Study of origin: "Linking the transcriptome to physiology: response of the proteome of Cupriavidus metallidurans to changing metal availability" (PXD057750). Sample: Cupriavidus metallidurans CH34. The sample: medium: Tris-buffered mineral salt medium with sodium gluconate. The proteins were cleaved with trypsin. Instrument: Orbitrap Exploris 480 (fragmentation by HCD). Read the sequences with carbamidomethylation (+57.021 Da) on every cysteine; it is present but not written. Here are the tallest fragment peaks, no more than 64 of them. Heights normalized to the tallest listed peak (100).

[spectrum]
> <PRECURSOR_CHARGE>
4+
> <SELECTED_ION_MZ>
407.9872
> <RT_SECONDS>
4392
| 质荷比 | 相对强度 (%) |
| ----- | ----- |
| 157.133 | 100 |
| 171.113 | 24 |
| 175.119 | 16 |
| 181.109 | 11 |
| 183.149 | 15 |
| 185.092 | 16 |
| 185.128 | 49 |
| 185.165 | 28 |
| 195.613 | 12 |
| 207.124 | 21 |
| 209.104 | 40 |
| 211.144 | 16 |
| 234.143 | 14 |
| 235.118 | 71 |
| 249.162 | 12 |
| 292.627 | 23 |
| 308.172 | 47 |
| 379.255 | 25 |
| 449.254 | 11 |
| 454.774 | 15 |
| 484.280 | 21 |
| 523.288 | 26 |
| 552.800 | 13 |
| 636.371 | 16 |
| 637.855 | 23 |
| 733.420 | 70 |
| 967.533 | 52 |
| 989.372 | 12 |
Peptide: GLALVAHPHPLFAGTK (prob. 90%)
Molecular formula: C77H121N21O18 | Theoretical neutral mass: 1627.9198 Da | Explained intensity: 34% | Backbone bonds with an ion: 7 of 15 | Measured neutral mass: 1627.920 Da | Order not fixed by the main ion series: G1-L2, A3-L4, V5-A6, P8-H9, F12-K16
Peak identities: y5 (523.288), y6 (636.371), y7 (733.420), y9 (967.533), y10^2 (552.800), y12^2 (637.855), b2 (171.113), internal VAH (308.172)